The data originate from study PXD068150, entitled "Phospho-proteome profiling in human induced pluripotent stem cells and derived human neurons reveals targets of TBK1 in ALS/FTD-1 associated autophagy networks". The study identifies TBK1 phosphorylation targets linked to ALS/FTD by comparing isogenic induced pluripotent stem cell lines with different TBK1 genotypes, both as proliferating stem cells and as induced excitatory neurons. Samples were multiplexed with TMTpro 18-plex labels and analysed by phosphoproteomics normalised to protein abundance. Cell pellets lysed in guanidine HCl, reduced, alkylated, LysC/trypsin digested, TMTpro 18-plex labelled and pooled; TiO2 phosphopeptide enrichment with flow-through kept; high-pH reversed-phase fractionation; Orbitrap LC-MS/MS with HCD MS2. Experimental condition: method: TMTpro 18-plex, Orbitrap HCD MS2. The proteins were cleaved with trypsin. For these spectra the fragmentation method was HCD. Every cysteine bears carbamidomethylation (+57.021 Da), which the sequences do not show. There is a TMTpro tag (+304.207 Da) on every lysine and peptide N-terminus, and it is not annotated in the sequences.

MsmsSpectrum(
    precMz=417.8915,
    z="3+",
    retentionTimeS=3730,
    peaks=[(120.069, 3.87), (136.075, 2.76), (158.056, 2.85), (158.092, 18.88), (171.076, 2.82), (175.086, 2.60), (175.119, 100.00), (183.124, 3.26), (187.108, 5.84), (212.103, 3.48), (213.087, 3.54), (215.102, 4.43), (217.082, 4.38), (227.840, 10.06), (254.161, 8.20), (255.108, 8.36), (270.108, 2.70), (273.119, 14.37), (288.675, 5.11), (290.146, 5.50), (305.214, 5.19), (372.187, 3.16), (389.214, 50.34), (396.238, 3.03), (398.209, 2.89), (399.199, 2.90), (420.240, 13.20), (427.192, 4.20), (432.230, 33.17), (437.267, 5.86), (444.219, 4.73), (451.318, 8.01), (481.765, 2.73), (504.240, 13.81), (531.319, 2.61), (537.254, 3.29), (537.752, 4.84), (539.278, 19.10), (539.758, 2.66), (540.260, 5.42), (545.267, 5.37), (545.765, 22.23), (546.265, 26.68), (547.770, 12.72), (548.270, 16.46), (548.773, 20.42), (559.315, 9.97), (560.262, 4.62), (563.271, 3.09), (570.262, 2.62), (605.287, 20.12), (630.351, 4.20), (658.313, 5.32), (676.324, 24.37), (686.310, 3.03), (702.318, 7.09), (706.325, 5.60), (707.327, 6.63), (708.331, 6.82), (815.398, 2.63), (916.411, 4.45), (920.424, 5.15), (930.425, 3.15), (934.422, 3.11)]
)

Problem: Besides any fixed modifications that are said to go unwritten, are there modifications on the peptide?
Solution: None to report.

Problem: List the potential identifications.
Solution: DRATDVDR
ID confidence: 99%
Lower-ranked matches: none

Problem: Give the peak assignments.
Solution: 158.092 is y1-NH3, 175.119 is y1, 187.108 is internal DV-CO, 215.102 is internal DV, 217.082 is internal TD, 273.119 is y2-NH3, 288.675 is b2^2, 290.146 is y2, 305.214 is intact tag, 372.187 is y3-NH3, 389.214 is y3, 420.240 is b1, 432.230 is b5^2, 444.219 is internal RATD, 481.765 is b6^2, 504.240 is y4, 539.278 is b7^2, 559.315 is b2-NH3, 605.287 is y5, 630.351 is b3-NH3, 658.313 is y6-H2O, 676.324 is y6, 815.398 is y7-NH3